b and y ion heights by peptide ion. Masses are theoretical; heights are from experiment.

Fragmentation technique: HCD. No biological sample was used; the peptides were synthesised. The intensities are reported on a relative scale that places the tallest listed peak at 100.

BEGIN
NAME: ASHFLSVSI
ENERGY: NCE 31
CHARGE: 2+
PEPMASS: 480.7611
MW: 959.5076
peak_mz, I, annotation
110.071, 8, immonium H
132.102, 67, y1
159.076, 1, b2
219.134, 100, y2
296.135, 43, b3
318.202, 1, y3
322.164, 1, b6++
371.698, 1, b7++
415.214, 19, b8++
443.204, 50, b4
556.288, 34, b5
643.320, 32, b6
742.388, 8, b7
802.446, 1, y7
829.420, 7, b8
END

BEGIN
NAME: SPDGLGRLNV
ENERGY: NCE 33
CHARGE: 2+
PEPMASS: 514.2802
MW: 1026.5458
peak_mz, I, annotation
118.086, 3, y1
185.092, 36, b2
232.129, 4, y2
300.119, 18, b3
336.214, 1, y6++
342.177, 2, b7++
345.213, 1, y3
357.140, 13, b4
364.724, 1, y7++
398.719, 1, b8++
422.238, 1, y8++
455.741, 5, b9++
470.225, 4, b5
470.764, 52, y9++
501.314, 4, y4
527.246, 1, b6
558.336, 69, y5
671.420, 20, y6
683.347, 4, b7
728.441, 95, y7
796.431, 3, b8
843.468, 100, y8
910.474, 3, b9
940.521, 5, y9
END

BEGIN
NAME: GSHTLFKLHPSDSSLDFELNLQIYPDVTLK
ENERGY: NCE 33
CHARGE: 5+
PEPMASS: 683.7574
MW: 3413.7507
peak_mz, I, annotation
147.113, 21, y1
260.197, 8, y2
282.120, 11, b3
336.700, 21, y6++
361.245, 17, y3
383.167, 11, b4
418.232, 7, y7++
460.313, 14, y4
496.251, 12, b5
511.283, 9, b9++
574.953, 10, b16+++
595.345, 3, y10++
603.325, 4, b11++
643.320, 11, b6
660.838, 7, b12++
666.990, 3, b18+++
672.393, 100, y6
704.354, 8, b13++
747.870, 22, b14++
780.394, 5, b21+++
804.412, 11, b15++
835.456, 55, y7
861.926, 44, b16++
884.499, 7, b8
935.460, 15, b17++
948.540, 28, y8
999.981, 25, b18++
1021.558, 15, b9
1056.523, 8, b19++
1076.599, 10, y9
1113.545, 8, b20++
END

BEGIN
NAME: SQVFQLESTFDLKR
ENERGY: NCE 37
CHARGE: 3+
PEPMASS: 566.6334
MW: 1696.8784
peak_mz, I, annotation
175.119, 23, y1
208.653, 1, y3++
216.098, 100, b2
266.166, 1, y4++
303.214, 6, y2
315.166, 15, b3
339.700, 3, y5++
390.224, 4, y6++
416.298, 30, y3
433.740, 5, y7++
462.235, 2, b4
498.261, 3, y8++
531.325, 15, y4
554.803, 4, y9++
590.293, 1, b5
618.833, 2, y10++
678.393, 17, y5
692.367, 2, y11++
703.377, 1, b6
741.901, 1, y12++
779.441, 13, y6
832.420, 1, b7
866.473, 36, y7
995.516, 29, y8
1108.600, 28, y9
1236.658, 4, y10
1383.727, 1, y11
END

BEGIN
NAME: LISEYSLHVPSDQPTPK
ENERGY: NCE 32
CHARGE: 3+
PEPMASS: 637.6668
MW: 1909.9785
peak_mz, I, annotation
147.113, 21, y1
227.175, 30, b2
244.166, 56, y2
435.222, 10, y8++
442.266, 13, y4
553.285, 20, y10++
570.325, 9, y5
653.344, 5, y12++
734.875, 15, y13++
735.367, 10, b13++
799.396, 13, y14++
834.417, 14, b15++
842.912, 67, y15++
869.436, 100, y8
899.455, 12, y16++
968.505, 26, y9
1105.564, 23, y10
END

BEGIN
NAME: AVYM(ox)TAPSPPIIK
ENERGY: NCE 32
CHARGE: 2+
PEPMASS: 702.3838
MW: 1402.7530
peak_mz, I, annotation
147.113, 21, y1
171.113, 20, b2
260.197, 15, y2
334.176, 17, b3
376.239, 5, y7++
470.334, 7, y4
481.212, 5, b4
567.386, 82, y5
582.259, 2, b5
653.296, 3, b6
654.419, 9, y6
751.471, 100, y7
822.508, 29, y8
923.556, 44, y9
1070.591, 10, y10
1233.655, 6, y11
END